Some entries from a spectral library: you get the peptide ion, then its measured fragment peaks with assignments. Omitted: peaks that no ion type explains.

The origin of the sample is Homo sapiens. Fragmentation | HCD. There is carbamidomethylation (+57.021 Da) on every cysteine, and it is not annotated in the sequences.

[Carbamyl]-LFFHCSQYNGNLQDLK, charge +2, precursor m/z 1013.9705
147.112 531 y1
157.097 237 b1
242.148 183 internal LQ
242.185 140 y2-H2O
244.090 140 internal QD
260.196 999 y2
285.131 242 internal FH
304.164 530 b2
357.175 249 internal LQD
375.222 473 y3
451.229 397 b3
485.269 186 y4-H2O
486.256 155 y4-NH3
503.280 301 y4
560.293 223 a4
588.289 381 b4
616.366 219 y5
748.317 267 b5
787.433 378 y7
788.860 673 y13(2+)
862.385 257 y14(2+)
901.471 380 y8
935.928 156 y15(2+)
936.422 265 y15(2+) isotope
963.413 221 b7
1005.458 264 parent-NH3(2+)
1064.535 459 y9
1126.477 189 b8
1175.562 190 y10-NH3
1240.524 137 b9
1279.623 683 y11
1422.635 166 y12-NH3
1439.653 684 y12
1576.727 222 y13
Posterior probability: 0.99

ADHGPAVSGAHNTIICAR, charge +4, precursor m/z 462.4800
158.092 132 y1-NH3
175.118 999 y1
226.119 148 internal GPA
258.144 137 internal AVS
353.153 137 a4
381.149 137 b4
406.185 489 y3
492.754 301 y8(2+)
519.268 964 y4
549.238 624 b6
591.291 129 y11-H2O(2+)
591.787 151 y11-NH3(2+)
599.268 170 b13-H2O(2+)
608.281 217 b13(2+)
632.348 211 y5
733.399 275 y6
847.442 423 y7
Posterior probability: 0.99

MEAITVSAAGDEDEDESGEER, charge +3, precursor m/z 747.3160
159.078 116 internal SA
175.119 137 y1
217.081 103 internal ES
227.067 95 internal DE-H2O
233.096 107 a2
244.094 167 internal AGD
245.077 246 internal DE
261.092 415 b2
304.163 138 y2
332.129 634 b3
490.228 256 y4
577.263 999 y5
627.316 168 b6-H2O
688.288 156 y6-H2O
706.306 799 y6
821.341 960 y7
950.384 213 y8
1065.390 565 y9
1176.432 171 y10-H2O
1194.438 186 y10
1366.474 187 y12
Posterior probability: 0.99